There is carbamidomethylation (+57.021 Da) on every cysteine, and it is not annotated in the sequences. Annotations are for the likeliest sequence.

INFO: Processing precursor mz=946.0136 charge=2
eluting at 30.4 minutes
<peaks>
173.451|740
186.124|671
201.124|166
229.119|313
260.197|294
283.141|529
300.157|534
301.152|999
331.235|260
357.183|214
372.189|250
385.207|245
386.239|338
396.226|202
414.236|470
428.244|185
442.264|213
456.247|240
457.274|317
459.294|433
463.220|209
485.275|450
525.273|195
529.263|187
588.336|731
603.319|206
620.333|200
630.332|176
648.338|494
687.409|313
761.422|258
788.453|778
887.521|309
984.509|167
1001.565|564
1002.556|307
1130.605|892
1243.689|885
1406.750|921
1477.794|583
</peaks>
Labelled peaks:
  260.197 y(2)
  331.235 y(3)
  459.294 y(4)
  588.336 y(5)
  687.409 y(6)
  788.453 y(7)
  887.521 y(8)
  1001.565 y(9)
  1130.605 y(10)
  1243.689 y(11)
  1406.750 y(12)
  1477.794 y(13)
  186.124 b(2)
  301.152 b(3)
  414.236 b(4)
  485.275 b(5)
  648.338 b(6)
  761.422 b(7)
  442.264 y(4)-NH3
  283.141 b(3)-H2O
  396.226 b(4)-H2O
  630.332 b(6)-H2O
  386.239 a(4)
  201.124 int(VT)
  229.119 int(DL)
  300.157 int(DLA)
  456.247 int(LENV)
  463.220 int(DLAY)
Possible sequences:
- GKDLAYLENVTVEQALK (0.99)
Modified residues: none
Formula: C84H139N21O28
Calculated monoisotopic mass: 1890.0098 Da
Error: +1.5 ppm
Intensity explained: 80%
Bond coverage: 14 of 16
From protein: 1-deoxy-D-xylulose 5-phosphate reductoisomerase (dxr, Q8R622)
Position in protein: 180-196
Organism: Fusobacterium nucleatum
Order taken from the database: G1-K2, L16-K17

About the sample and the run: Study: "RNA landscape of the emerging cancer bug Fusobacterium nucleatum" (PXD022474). Organism of origin: Fusobacterium nucleatum subsp. nucleatum ATCC 23726. The study maps the RNA landscape of Fusobacterium nucleatum and tests the regulatory sRNA FoxI by proteomics. Total protein or outer membrane fractions were analysed from bacteria carrying an empty vector, a FoxI overexpression plasmid, or a plasmid expressing the mutant FoxI-3C, with a gel region of interest analysed. Recorded for this sample: strain: ATCC 23726. Cleavage enzyme: trypsin. For these measurements the instrument was Orbitrap Fusion and fragmentation was done by HCD.